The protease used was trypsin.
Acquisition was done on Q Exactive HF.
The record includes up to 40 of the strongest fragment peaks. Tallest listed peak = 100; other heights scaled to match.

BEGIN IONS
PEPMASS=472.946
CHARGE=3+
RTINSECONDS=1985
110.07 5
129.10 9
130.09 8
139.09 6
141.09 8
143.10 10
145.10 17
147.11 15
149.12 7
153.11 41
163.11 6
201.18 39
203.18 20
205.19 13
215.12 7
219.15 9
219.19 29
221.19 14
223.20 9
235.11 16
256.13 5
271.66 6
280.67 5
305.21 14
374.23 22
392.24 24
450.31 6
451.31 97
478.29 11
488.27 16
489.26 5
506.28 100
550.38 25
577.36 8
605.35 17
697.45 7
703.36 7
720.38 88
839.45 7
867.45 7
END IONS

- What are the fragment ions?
  451.31 [y1 +K(itraq8)] | 550.38 [y2 +V] | 697.45 [y3 +F] | 392.24 [b1 +(itraq8)-S] | 506.28 [b2 +N] | 605.35 [b3 +V] | 720.38 [b4 +D] | 867.45 [b5 +F] | 488.27 [b2-H2O] | 489.26 [b2-NH3] | 703.36 [b4-NH3] | 478.29 [a2] | 577.36 [a3] | 839.45 [a5] | 305.21 [tag ion]

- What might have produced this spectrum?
  (itraq8)-SNVDFVK(itraq8), 0.99

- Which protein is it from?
  Heat shock 70 kDa protein 12A (HSPA12A, A0A452DNU9), residues 445 to 451 (shared; other genes: 1).